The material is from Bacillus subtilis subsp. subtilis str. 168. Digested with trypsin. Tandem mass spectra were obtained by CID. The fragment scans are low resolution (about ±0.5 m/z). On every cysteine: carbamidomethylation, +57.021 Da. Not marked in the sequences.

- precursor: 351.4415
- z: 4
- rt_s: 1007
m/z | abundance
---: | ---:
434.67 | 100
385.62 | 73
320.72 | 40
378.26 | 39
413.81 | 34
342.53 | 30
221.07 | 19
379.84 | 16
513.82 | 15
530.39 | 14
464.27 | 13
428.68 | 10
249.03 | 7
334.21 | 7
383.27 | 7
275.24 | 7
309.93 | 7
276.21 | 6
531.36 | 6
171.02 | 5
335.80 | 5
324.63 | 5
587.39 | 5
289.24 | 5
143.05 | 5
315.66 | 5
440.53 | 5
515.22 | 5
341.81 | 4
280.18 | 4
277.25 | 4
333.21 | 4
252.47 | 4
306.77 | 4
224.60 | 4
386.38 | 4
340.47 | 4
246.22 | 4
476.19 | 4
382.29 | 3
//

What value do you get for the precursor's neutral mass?
1401.737 Da, i.e. (m/z − 1.00728) × 4.

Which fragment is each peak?
434.67 = y12(3+); 385.62 = y11(3+); 320.72 = y6(2+); 378.26 = y7(2+); 413.81 = y8(2+); 221.07 = a2; 513.82 = y10(2+); 464.27 = y9(2+); 428.68 = y12-H2O(3+); 249.03 = b2; 383.27 = y3; 246.22 = y2; 476.19 = b4; 382.29 = b7(2+)

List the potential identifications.
TFKVTADSGIHAR
Estimated confidence: 0.99

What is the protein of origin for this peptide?
Phosphocarrier protein HPr (ptsH, P08877), residues 5 to 17.

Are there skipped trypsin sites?
Yes: after K3 (1 in all).

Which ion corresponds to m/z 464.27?
m/z 464.27 corresponds to y9(2+), i.e. the last 9 residues (TADSGIHAR), charge 2+.

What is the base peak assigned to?
For m/z 434.67, the assignment is y12(3+): the last 12 residues (FKVTADSGIHAR), charge 3+.